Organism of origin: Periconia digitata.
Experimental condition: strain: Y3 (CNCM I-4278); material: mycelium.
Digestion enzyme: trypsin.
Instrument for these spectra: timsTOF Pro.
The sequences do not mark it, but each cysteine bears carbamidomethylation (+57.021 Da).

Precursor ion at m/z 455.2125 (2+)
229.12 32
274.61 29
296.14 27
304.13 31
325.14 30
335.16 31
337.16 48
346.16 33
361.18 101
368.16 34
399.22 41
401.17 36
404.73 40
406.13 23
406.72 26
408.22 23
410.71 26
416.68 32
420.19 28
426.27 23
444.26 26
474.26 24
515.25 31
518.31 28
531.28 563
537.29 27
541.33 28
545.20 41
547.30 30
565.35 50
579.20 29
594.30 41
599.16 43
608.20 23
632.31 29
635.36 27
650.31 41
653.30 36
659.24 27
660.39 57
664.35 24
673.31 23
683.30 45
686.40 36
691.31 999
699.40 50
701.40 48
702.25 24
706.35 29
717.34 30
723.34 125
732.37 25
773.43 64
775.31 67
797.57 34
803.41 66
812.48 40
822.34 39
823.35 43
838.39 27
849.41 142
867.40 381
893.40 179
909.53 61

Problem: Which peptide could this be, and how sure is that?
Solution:
1. AFCGIDAR (very strong)

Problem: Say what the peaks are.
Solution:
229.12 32 y2-NH3
274.61 29 ?
296.14 27 ?
304.13 31 ?
325.14 30 ?
335.16 31 ?
337.16 48 y6-H2O++
346.16 33 y6++
361.18 101 y3
368.16 34 ?
399.22 41 ?
401.17 36 ?
404.73 40 ?
406.13 23 ?
406.72 26 ?
408.22 23 ?
410.71 26 ?
416.68 32 ?
420.19 28 ?
426.27 23 ?
444.26 26 ?
474.26 24 y4
515.25 31 ?
518.31 28 ?
531.28 563 y5
537.29 27 ?
541.33 28 ?
545.20 41 ?
547.30 30 ?
565.35 50 ?
579.20 29 ?
594.30 41 ?
599.16 43 ?
608.20 23 ?
632.31 29 ?
635.36 27 ?
650.31 41 ?
653.30 36 ?
659.24 27 ?
660.39 57 ?
664.35 24 ?
673.31 23 y6-H2O
683.30 45 ?
686.40 36 ?
691.31 999 y6
699.40 50 ?
701.40 48 ?
702.25 24 ?
706.35 29 ?
717.34 30 ?
723.34 125 ?
732.37 25 ?
773.43 64 ?
775.31 67 ?
797.57 34 ?
803.41 66 ?
812.48 40 ?
822.34 39 ?
823.35 43 ?
838.39 27 y7
849.41 142 ?
867.40 381 ?
893.40 179 ?
909.53 61 ?